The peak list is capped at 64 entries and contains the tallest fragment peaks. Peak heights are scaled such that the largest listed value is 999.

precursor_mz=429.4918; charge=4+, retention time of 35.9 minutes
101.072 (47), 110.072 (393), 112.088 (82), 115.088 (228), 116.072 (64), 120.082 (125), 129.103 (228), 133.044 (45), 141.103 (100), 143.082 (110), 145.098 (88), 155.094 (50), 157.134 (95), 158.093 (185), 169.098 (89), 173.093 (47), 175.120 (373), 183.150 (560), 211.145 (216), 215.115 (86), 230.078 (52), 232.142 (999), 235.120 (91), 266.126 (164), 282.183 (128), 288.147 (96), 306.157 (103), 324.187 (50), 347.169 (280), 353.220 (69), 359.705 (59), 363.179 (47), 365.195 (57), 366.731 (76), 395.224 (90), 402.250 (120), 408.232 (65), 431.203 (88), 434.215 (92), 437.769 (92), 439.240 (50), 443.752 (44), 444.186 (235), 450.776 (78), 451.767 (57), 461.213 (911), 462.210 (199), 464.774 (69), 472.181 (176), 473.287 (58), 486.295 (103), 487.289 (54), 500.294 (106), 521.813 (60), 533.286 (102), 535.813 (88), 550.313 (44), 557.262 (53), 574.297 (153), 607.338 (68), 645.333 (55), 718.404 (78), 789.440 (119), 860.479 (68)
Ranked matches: {"APHQVGKPIAAAINDGR": "99%"}
Modified residues: none; Error: +6.2 ppm; Matched intensity: 73%; Cleavages seen: 14 of 16; Species: Candida albicans; Measured neutral mass: 1713.938 Da; Residues the ladder does not order: A1-P2, G6-K7
Labelled peaks:
  101.072 immonium Q
  110.072 immonium H
  112.088 immonium R-17
  115.088 internal AA-28
  141.103 a2
  143.082 internal AA
  158.093 y1-17
  169.098 b2
  175.120 y1
  183.150 internal PI-28
  211.145 internal PI
  215.115 y2-17
  230.078 internal ND
  232.142 y2
  235.120 internal PH
  266.126 internal HQ
  282.183 internal PIA
  288.147 b3-18
  306.157 b3
  347.169 y3
  353.220 internal PIAA
  359.705 b7(2+)
  363.179 internal PHQ
  365.195 internal HQV
  408.232 b8(2+)
  434.215 b4
  444.186 y4-17
  461.213 y4
  464.774 b9(2+)
  500.294 b10(2+)
  533.286 b5
  535.813 b11(2+)
  574.297 y5
  645.333 y6
  718.404 b7

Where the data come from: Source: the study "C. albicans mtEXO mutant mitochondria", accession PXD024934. The sample comes from Candida albicans. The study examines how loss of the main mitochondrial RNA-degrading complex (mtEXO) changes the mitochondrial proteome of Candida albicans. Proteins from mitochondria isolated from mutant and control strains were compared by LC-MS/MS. The peptides result from digestion with trypsin. For these measurements the instrument was LTQ Orbitrap Elite and fragmentation was done by HCD.